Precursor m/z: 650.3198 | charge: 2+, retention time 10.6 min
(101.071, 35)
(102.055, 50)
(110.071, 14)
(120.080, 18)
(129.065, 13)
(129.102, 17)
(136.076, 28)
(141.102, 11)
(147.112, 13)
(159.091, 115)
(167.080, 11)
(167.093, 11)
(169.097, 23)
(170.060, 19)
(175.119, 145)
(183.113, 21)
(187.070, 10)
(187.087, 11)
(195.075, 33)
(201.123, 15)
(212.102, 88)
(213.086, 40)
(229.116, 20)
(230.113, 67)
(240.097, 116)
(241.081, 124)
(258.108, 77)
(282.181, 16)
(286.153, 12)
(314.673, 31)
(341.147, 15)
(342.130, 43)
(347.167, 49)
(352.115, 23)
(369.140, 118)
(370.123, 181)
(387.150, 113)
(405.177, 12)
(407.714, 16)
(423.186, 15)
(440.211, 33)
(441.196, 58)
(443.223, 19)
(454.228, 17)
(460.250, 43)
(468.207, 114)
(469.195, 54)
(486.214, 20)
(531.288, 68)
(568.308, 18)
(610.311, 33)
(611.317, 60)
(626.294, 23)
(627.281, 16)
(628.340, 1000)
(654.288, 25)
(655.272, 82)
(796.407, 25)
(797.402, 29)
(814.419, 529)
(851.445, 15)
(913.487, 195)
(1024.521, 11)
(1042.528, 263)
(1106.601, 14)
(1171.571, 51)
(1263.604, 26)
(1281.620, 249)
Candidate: QEEVWPALGDR
Match confidence: almost certain
Could also be: none
Formula: C57H86N16O19 | Theoretical neutral mass: 1298.6255 Da | Share of listed intensity explained: 80% | Bond coverage: 9 of 10 | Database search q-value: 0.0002
Marked peaks: a1 (101.071), Imm-E (102.055), int. PA-CO (141.102), Imm-W (159.091), int. PA (169.097), y1 (175.119), int. EV-CO (201.123), int. EV (229.116), a2 (230.113), b2-H2O (240.097), b2-NH3 (241.081), b2 (258.108), int. PAL (282.181), int. VW (286.153), y6^2+ (314.673), y3 (347.167), b3-H2O (369.140), b3-NH3 (370.123), b3 (387.150), y7^2+ (407.714), y4-NH3 (443.223), int. PALGD (454.228), y4 (460.250), b4-H2O (468.207), b4-NH3 (469.195), b4 (486.214), y5 (531.288), y6-NH3 (611.317), y6 (628.340), b5-H2O (654.288), b5-NH3 (655.272), y7-H2O (796.407), y7 (814.419), y8 (913.487), y9-H2O (1024.521), y9 (1042.528), y10 (1171.571)

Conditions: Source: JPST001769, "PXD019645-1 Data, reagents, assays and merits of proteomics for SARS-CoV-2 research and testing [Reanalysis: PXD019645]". Enzyme: trypsin. MS used: Orbitrap Fusion Lumos.